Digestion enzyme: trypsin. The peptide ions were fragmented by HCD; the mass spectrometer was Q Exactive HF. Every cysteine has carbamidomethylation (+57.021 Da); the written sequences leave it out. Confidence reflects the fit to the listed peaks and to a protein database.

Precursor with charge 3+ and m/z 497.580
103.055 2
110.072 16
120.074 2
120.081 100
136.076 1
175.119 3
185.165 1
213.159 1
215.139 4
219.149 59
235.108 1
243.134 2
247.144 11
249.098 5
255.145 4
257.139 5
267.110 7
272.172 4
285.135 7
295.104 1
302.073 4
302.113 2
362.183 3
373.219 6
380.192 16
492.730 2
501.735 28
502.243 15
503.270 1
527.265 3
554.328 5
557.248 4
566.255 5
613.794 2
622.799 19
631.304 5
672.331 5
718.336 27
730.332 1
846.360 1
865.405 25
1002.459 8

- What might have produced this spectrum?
  * FVLEHFSEETPR 0.99

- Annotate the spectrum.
  120.081 -> imm(F) | 219.149 -> a2 | 501.735 -> y8^2 | 718.336 -> y6 | 865.405 -> y7 | 622.799 -> y10^2 | 380.192 -> int(LEH) | 110.072 -> imm(H) | 247.144 -> b2 | 1002.459 -> y8 | 285.135 -> int(HF) | 267.110 -> int(EH) | 373.219 -> y3 | 672.331 -> y11^2 | 257.139 -> int(HF-CO) | 631.304 -> y5 | 566.255 -> y9^2 | 249.098 -> int(EH-H2O) | 272.172 -> y2 | 215.139 -> int(LE-CO) | 557.248 -> y9-H2O^2 | 255.145 -> y2-NH3 | 175.119 -> y1 | 362.183 -> int(LEH-H2O) | 527.265 -> int(LEHF) | 613.794 -> y10-H2O^2 | 243.134 -> int(LE) | 492.730 -> y8-H2O^2 | 185.165 -> int(VL-CO) | 235.108 -> int(FS) | 213.159 -> int(VL)

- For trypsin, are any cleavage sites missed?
  There are none.

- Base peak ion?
  Assignment for m/z 120.081: imm(F), i.e. the immonium ion of phenylalanine.

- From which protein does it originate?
  Probable manganese-dependent inorganic pyrophosphatase (ppaC, A0A3Q8CYC6, Liquorilactobacillus hordei), residues 47 to 58.